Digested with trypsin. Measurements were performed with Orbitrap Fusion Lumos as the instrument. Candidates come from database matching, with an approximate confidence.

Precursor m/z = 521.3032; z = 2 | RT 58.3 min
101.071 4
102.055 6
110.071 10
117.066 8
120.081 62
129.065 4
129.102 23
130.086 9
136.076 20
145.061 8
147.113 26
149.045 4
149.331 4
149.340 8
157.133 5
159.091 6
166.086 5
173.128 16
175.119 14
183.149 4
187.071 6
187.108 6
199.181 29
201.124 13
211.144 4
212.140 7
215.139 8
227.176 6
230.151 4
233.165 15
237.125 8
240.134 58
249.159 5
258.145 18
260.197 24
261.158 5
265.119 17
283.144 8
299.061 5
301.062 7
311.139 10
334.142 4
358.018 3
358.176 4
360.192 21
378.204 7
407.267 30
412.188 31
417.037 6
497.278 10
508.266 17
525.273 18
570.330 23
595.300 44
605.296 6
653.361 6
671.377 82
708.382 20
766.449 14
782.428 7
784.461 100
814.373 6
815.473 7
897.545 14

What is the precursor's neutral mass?
It comes to 1040.592 Da, via (m/z − 1.00728) × 2.

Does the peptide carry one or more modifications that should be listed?
None.

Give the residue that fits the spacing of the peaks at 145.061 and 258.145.
Gap of 113.084 observed, consistent with residue mass 113.084 for leucine or isoleucine (L/I).

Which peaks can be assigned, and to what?
147.113  y1
260.197  y2
407.267  y3
570.330  y4
671.377  y5
784.461  y6
897.545  y7
145.061  b2
258.145  b3
129.102  y1-H2O
130.086  y1-NH3
653.361  y5-H2O
766.449  y6-H2O
240.134  b3-H2O
117.066  a2
230.151  a3
173.128  internal SI-CO
199.181  internal IL-CO
201.124  internal SI
215.139  internal LT
227.176  internal IL
233.165  internal FL-CO
237.125  internal TY-CO
261.158  internal FL
265.119  internal TY
283.144  internal YF-CO
311.139  internal YF
360.192  internal LTY-H2O
378.204  internal LTY
412.188  internal TYF
525.273  internal LTYF
120.081  Imm-F
136.076  Imm-Y

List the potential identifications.
GSILTYFLK - 99%

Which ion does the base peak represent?
The ion observed at m/z 784.461 is y6. It represents the last 6 residues (LTYFLK), charge 1+.

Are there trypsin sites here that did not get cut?
No site was missed.

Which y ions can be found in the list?
y1, y2, y3, y4, y5, y6 and y7.